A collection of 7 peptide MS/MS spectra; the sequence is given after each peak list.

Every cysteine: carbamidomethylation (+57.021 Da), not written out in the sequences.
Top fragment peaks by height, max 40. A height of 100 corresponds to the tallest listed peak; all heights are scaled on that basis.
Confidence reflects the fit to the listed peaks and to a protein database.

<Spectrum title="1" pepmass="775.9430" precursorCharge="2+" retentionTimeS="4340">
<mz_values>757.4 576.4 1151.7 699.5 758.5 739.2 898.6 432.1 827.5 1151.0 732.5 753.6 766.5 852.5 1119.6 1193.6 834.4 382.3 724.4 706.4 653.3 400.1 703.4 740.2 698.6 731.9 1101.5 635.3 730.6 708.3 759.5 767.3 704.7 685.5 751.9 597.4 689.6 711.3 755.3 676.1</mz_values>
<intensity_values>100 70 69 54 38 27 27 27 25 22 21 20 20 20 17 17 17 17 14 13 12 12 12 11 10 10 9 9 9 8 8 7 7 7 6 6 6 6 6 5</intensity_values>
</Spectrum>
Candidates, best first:
#1 GATGLPGVAGAPGLPGPR[Label:13C(6)]: 90%
Interpreted peaks:
382.3,b5-H2O
400.1,b5
576.4,y13++
635.3,b8-H2O
653.3,b8
699.5,y7
706.4,b9-H2O
724.4,b9
827.5,y9
834.4,b11-H2O
852.5,b11
898.6,y10
1119.6,b14
1151.7,y13

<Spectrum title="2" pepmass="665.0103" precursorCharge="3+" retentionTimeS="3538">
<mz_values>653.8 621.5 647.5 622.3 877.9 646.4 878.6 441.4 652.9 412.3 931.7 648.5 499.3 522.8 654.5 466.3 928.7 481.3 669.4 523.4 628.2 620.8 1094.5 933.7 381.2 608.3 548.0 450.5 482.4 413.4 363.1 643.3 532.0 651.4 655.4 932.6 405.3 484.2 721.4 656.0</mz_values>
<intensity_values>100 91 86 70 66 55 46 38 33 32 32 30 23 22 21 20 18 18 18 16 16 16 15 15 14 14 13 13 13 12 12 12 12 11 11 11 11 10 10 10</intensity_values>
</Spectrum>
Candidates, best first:
#1 HTPVDHPDYPLLQDALR[Label:13C(6)]: 85%
Interpreted peaks:
441.4,b8-H2O++
450.5,b8++
466.3,y8++
522.8,b9-H2O++
532.0,b9++
548.0,y9++
608.3,y5
653.8,y11++
669.4,b6-H2O
721.4,y6
877.9,y15++
928.7,y16++
931.7,y8
932.6,y8 isotope
1094.5,y9

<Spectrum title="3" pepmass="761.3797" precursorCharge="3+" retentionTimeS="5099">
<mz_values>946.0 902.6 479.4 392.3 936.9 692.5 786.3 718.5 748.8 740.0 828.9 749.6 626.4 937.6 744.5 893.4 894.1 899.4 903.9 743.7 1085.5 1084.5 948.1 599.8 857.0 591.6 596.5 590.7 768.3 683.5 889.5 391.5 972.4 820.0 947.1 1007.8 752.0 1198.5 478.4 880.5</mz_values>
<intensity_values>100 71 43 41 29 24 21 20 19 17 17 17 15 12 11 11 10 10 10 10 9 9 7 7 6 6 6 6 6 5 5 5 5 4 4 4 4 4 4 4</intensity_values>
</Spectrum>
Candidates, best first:
#1 HLYTLDGGDIINALCFSPNR[Label:13C(6)]: 99%
Interpreted peaks:
392.3,y3
479.4,y4
626.4,y5
683.5,b13-H2O++
692.5,b13++
740.0,b14-H2O++
748.8,b14++
768.3,y6-H2O
786.3,y6
828.9,b15++
893.4,b16-H2O++
899.4,y7
902.6,b16++
936.9,b17-H2O++
946.0,b17++
972.4,b9
1084.5,y9
1085.5,b10
1198.5,b11

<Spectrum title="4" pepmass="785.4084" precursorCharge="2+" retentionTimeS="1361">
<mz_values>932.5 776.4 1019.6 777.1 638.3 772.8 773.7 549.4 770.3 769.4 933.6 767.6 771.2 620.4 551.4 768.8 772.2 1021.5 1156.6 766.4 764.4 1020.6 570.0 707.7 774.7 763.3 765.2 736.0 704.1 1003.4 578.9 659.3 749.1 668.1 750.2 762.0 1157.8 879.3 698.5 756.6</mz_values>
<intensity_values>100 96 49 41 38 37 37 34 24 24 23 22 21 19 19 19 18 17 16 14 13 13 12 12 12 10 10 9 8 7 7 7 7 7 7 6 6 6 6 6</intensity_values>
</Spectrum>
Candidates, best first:
#1 VGGAEHSPASQPSLAR[Label:13C(6)]: 90%
Interpreted peaks:
549.4,y5
551.4,b6
578.9,y11++
620.4,b7-H2O
638.3,b7
698.5,y14-H2O++
736.0,y15++
764.4,y7
776.4,precursor-H2O++
932.5,y9
933.6,y9 isotope
1003.4,b11-H2O
1019.6,y10
1020.6,y10 isotope
1021.5,b11
1156.6,y11
1157.8,y11 isotope

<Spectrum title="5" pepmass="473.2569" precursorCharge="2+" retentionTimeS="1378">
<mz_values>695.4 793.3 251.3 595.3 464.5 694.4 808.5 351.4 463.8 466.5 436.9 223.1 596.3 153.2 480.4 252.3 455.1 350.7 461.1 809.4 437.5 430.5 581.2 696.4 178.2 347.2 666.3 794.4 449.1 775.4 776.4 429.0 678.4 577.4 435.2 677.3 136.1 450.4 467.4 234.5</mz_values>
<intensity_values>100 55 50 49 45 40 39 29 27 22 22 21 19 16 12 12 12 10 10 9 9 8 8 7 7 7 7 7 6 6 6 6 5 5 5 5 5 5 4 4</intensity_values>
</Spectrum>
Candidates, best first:
#1 HLNDDVVK[Label:13C(6)]: 99%
Interpreted peaks:
136.1,y1-NH3
153.2,y1
223.1,a2
251.3,b2
252.3,y2
347.2,b3-H2O
351.4,y3
464.5,precursor-H2O++
466.5,y4
467.4,y4 isotope
480.4,b4
577.4,b5-H2O
595.3,b5
596.3,b5 isotope
677.3,b6-NH3
678.4,y6-NH3
694.4,b6
695.4,y6
696.4,y6 isotope
775.4,b7-H2O
793.3,b7
794.4,b7 isotope
808.5,y7
809.4,y7 isotope

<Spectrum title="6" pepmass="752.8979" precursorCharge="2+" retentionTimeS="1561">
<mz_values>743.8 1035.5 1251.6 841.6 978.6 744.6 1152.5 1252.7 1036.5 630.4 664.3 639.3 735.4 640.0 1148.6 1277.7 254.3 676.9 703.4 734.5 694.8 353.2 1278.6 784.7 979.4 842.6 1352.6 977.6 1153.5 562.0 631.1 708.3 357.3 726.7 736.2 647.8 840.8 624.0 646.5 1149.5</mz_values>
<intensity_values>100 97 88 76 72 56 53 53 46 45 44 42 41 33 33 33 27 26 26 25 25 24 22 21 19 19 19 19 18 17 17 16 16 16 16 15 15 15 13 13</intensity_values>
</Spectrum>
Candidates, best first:
#1 VQELGHGCSALVTK[Label:13C(6)]: 99%
Interpreted peaks:
254.3,y2
353.2,y3
357.3,b3
639.3,y12++
664.3,b6
676.9,b13++
703.4,y13++ or b7-H2O
743.8,precursor-H2O++
841.6,y8
842.6,y8 isotope
978.6,y9
979.4,y9 isotope
1035.5,y10
1036.5,y10 isotope
1148.6,y11
1149.5,y11 isotope
1152.5,b11
1153.5,b11 isotope
1251.6,b12
1252.7,b12 isotope
1277.7,y12
1278.6,y12 isotope
1352.6,b13

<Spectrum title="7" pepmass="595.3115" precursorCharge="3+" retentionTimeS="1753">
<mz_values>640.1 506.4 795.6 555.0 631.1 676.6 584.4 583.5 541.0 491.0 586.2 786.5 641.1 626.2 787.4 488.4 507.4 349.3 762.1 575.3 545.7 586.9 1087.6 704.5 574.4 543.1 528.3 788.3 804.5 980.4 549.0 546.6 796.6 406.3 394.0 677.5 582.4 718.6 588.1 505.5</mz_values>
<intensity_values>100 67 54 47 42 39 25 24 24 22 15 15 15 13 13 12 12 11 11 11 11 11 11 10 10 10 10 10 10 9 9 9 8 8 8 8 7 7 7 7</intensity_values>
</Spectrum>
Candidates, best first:
#1 GHPGPPGPPGEQGLPGAAGK[Label:13C(6)]: 90%
Interpreted peaks:
349.3,b4 or b8++
488.4,y6-H2O
491.0,b11++
506.4,y6
507.4,y6 isotope
555.0,b12++
574.4,b13-H2O++
582.4,b7-H2O
583.5,b13++
631.1,b14-H2O++
640.1,b14++
676.6,y8
677.5,y8 isotope
718.6,y16++
786.5,y9-H2O or y18-H2O++
795.6,y18++
804.5,y9
980.4,b11
1087.6,y12

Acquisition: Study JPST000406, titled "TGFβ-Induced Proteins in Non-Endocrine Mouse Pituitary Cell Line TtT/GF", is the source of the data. Sample from Mus musculus. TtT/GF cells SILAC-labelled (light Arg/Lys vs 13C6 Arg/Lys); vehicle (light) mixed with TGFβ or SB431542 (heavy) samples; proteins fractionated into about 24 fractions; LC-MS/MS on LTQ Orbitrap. The peptides result from digestion with trypsin. Which instrument? LTQ Orbitrap. The fragment scans are low resolution (about ±0.5 m/z).